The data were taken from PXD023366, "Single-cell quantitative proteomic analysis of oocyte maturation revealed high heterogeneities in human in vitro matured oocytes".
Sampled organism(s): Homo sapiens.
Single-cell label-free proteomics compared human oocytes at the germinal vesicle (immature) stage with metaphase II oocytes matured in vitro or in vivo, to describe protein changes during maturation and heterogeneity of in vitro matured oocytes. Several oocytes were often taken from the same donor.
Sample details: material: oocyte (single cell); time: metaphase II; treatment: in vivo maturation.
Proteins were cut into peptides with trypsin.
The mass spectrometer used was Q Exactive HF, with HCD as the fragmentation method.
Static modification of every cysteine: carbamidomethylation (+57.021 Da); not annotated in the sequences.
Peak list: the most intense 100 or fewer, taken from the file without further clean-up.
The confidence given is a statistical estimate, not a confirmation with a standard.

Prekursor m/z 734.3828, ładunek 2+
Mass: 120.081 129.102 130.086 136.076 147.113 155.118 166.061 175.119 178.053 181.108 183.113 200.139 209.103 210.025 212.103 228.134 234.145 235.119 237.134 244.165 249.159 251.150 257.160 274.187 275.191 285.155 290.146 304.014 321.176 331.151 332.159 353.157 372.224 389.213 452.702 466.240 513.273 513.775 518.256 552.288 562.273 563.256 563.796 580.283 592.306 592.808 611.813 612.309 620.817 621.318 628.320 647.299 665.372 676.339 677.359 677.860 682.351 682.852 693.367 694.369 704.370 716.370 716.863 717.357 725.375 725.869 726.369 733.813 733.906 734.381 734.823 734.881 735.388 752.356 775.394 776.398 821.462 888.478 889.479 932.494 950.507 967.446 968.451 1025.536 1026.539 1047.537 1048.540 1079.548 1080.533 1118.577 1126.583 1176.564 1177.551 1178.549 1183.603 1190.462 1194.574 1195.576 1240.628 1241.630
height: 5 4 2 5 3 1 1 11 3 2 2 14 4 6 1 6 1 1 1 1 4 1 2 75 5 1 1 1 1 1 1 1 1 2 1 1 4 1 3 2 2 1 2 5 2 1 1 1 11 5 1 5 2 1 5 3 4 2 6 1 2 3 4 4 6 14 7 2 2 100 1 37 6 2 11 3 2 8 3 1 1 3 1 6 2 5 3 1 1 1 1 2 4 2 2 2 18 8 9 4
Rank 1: NLGGTHLKEEDVR (0.99)
Precursor mass error: +2.2 ppm; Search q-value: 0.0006; From protein: NACHT, LRR and PYD domains-containing protein 5 (NLRP5, P59047); Species: Homo sapiens; Residues the ladder does not order: none
Fragment annotation: {"734.381": "parent 2+", "274.187": "y2", "734.881": "parent 2+ iso1", "1194.574": "b11", "725.869": "parent-NH3 2+", "200.139": "a2", "620.817": "y11 2+", "775.394": "y6", "175.119": "y1", "1240.628": "y11", "888.478": "y7", "1195.576": "b11 iso1", "726.369": "parent-NH3 2+ iso1", "725.375": "parent-H2O 2+", "735.388": "parent 2+ iso2", "1025.536": "y8", "228.134": "b2", "693.367": "b7", "677.359": "y12 2+", "275.191": "y2 iso1", "647.299": "y5", "621.318": "y11 2+ iso1", "580.283": "b6", "1241.630": "y11 iso1", "513.273": "y8 2+", "1177.551": "b11-NH3", "518.256": "y4", "776.398": "y6 iso1", "677.860": "y12 2+ iso1", "889.479": "y7 iso1", "1026.539": "y8 iso1", "1183.603": "y10", "592.306": "y10 2+", "389.213": "y3", "665.372": "a7", "257.160": "a3", "821.462": "b8", "1176.564": "b11-H2O", "552.288": "a6", "1178.549": "b11-NH3 iso1", "563.796": "y9 2+", "562.273": "b6-H2O", "592.808": "y10 2+ iso1", "1126.583": "y9", "513.775": "y8 2+ iso1", "694.369": "b7 iso1", "611.813": "y11-H2O 2+", "1079.548": "b10", "285.155": "b3", "950.507": "b9", "676.339": "b7-NH3", "932.494": "b9-H2O", "612.309": "y11-H2O 2+ iso1", "353.157": "int. GGTH", "251.150": "int. HL", "563.256": "b6-NH3"}